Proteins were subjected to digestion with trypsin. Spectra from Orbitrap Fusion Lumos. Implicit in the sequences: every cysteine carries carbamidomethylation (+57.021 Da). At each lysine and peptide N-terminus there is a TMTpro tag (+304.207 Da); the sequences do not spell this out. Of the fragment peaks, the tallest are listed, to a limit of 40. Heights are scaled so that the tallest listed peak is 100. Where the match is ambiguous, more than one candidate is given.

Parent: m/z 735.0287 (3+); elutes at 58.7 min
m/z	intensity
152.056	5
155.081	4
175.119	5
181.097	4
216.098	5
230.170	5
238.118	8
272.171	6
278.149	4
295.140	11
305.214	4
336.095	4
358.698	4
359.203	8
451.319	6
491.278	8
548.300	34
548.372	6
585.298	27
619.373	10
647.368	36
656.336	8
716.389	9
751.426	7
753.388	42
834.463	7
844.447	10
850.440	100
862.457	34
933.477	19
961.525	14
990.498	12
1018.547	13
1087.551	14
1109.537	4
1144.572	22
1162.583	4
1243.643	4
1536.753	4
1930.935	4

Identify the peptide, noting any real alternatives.
GEGVSQVGPGT[Phospho]PPAPESPR [secure]

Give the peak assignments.
175.119: y1 +R, 272.171: y2 +P, 359.203: y3 +S, 585.298: y5 +PE, 656.336: y6 +A, 753.388: y7 +P, 850.440: y8 +P, 491.278: b2 +GE, 548.300: b3 +G, 647.368: b4 +V, 862.457: b6 +SQ, 961.525: b7 +V, 1018.547: b8 +G, 933.477: y9-H3PO4, 990.498: y10-H3PO4, 1087.551: y11-H3PO4, 1144.572: y12-H3PO4, 1243.643: y13-H3PO4, 716.389: b5-H2O, 844.447: b6-H2O, 619.373: a4, 834.463: a6, 155.081: int GP, 216.098: int SQ, 336.095: int PGT[Phospho], 305.214: whole tag

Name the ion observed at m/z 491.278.
m/z 491.278 is due to b2, that is, the first 2 residues (GE), charge 1+.